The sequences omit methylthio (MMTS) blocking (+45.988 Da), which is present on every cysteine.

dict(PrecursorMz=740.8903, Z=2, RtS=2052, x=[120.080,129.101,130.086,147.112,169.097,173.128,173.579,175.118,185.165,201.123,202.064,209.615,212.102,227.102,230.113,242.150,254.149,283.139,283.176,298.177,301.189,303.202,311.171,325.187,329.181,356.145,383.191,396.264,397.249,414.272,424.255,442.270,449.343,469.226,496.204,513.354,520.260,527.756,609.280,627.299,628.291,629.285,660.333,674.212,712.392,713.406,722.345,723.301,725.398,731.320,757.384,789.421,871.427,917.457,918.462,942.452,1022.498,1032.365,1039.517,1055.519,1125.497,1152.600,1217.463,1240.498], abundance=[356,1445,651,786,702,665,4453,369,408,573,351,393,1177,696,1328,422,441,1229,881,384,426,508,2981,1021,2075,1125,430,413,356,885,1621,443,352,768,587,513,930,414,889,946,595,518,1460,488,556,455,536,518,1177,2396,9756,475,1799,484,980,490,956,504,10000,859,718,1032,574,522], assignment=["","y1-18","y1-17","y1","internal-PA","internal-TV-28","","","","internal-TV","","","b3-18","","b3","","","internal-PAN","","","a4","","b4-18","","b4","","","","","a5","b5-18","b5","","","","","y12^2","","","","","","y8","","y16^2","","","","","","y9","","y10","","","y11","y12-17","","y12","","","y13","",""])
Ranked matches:
1) GATVLPANPPGSAGSGK (99%)
PTMs: none | Chemical formula: C63H105N19O22 | Theoretical neutral mass: 1479.7682 Da | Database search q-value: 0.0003 | Protein: Oxysterol-binding protein 1 (Osbp, Q3B7Z2) | Precursor neutral mass: 1479.766 Da

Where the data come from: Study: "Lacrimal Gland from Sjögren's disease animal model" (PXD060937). The specimen is from Mus musculus. Conditions of this sample: material: lacrimal gland; strain: BALB/c; health: healthy control; time: 38 weeks of age; extract: urea lysate, S-Trap tryptic digest. The enzyme used for digestion was trypsin. Fragment spectra were generated by HCD and measured on Orbitrap Fusion ETD.